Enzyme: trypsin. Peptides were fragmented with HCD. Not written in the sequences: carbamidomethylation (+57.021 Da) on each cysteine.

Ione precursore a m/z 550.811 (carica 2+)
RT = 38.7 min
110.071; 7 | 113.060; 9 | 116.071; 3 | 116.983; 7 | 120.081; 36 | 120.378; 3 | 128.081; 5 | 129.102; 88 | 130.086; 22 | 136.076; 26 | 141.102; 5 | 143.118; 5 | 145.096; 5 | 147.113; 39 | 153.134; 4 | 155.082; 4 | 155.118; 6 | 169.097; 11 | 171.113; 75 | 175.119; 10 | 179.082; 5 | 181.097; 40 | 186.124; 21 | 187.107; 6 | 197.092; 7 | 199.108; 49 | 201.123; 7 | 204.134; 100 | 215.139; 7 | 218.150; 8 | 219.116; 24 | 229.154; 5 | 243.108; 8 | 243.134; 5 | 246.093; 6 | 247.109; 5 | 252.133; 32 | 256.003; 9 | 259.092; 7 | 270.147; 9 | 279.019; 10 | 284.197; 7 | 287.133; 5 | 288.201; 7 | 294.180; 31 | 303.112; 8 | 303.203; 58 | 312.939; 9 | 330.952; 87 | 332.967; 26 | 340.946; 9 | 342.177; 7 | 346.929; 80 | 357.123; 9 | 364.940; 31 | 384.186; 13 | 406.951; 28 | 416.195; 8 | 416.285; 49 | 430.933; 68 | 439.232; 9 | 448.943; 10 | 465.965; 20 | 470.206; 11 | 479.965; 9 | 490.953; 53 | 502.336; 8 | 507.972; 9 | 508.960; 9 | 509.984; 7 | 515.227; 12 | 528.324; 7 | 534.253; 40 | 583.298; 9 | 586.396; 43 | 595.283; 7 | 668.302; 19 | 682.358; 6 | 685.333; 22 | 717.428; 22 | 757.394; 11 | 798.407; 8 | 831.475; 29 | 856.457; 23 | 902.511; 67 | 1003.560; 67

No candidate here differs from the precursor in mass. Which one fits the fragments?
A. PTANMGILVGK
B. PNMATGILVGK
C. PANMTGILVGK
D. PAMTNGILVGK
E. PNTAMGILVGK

A, namely PTANMGILVGK. Count of matched b and y ions: 14 for A, 9 for B, 10 for C, 10 for D and 11 for E.

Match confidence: 99%
Identified fragments: 129.102 -> y1-H2O+; 130.086 -> y1-NH3+; 147.113 -> y1+; 171.113 -> a2+; 181.097 -> b2-H2O+; 186.124 -> y2-H2O+; 187.107 -> y2-NH3+; 199.108 -> b2+; 204.134 -> y2+; 246.093 -> int. NM; 252.133 -> b3-H2O+; 270.147 -> b3+; 284.197 -> int. GIL; 287.133 -> int. TAN; 303.112 -> int. NMG; 303.203 -> y3+; 384.186 -> b4+; 416.195 -> int. NMGI; 416.285 -> y4+; 515.227 -> b5+; 586.396 -> y6+; 668.302 -> b7-NH3+; 685.333 -> b7+; 717.428 -> y7+; 831.475 -> y8+; 902.511 -> y9+; 1003.560 -> y10+